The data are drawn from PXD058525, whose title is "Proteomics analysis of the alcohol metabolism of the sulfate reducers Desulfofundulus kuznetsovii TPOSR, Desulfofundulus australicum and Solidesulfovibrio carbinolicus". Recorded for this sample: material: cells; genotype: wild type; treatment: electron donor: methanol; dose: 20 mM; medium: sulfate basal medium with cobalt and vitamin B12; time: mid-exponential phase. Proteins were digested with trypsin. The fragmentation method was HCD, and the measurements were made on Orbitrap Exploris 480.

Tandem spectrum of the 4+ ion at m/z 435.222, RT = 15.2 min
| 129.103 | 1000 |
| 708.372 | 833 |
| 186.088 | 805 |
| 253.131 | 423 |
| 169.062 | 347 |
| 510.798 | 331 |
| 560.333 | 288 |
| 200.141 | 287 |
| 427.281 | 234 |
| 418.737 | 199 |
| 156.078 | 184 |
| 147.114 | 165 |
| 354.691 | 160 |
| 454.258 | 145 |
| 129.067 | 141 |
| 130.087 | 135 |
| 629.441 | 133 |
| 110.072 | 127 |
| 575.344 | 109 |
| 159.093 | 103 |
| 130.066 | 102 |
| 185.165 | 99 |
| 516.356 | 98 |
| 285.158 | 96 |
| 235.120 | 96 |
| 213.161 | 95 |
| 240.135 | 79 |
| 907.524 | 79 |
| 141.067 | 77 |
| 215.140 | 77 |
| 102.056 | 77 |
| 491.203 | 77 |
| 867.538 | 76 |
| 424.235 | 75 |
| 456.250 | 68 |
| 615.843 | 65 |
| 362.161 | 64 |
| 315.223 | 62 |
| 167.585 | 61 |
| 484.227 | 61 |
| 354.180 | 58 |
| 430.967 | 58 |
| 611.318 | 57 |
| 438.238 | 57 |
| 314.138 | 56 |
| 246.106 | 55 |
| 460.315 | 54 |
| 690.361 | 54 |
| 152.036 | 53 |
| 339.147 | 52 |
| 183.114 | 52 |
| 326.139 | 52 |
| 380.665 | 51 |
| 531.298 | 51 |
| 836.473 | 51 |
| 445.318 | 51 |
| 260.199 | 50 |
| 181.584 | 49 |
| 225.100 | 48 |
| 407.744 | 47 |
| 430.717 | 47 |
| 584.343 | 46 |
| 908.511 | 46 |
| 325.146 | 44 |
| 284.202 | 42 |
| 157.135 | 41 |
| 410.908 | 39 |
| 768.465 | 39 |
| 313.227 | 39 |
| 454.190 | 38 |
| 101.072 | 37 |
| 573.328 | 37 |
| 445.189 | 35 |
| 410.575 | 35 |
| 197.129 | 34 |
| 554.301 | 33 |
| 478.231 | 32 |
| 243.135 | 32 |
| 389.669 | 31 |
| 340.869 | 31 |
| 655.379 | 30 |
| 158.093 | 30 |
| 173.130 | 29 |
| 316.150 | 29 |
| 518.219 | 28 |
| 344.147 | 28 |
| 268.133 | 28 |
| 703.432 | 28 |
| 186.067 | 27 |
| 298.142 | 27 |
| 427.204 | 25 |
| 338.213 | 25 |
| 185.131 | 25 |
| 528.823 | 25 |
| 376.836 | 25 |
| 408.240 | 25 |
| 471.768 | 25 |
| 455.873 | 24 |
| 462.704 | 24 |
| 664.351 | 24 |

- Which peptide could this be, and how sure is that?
  HSHEWTEQKDSLLK, probability 0.99

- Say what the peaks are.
  129.10: y1-H2O, 147.11: y1, 130.09: y1-NH3, 110.07: H immonium, 575.34: y5, 159.09: W immonium, 102.06: E immonium, 491.20: b4, 362.16: b3, 430.97: precursor-NH3++++, 246.11: b4++, 460.32: y4, 339.15: b5++, 380.67: b6-H2O++, 531.30: y9++, 260.20: y2, 181.58: b3++, 225.10: b2, 407.74: y7-NH3++, 430.72: precursor-H2O++++, 454.19: b7++, 101.07: Q immonium, 445.19: b7-H2O++, 389.67: b6++, 518.22: b8++, 344.15: b3-H2O, 703.43: y6, 471.77: y8-H2O++, 455.87: b11+++

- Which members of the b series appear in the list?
  b2, b3, b4, b5, b6, b7, b8 and b11.

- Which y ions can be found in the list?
  y1, y2, y4, y5, y6 and y9.

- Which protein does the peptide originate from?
  Acyl-CoA dehydrogenase (C3Y92_01775, A0A4P6HGH3, Solidesulfovibrio carbinolicus), residues 50 to 63.

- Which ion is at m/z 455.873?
  m/z 455.873 is b11+++: the first 11 residues (HSHEWTEQKDS), charge 3+.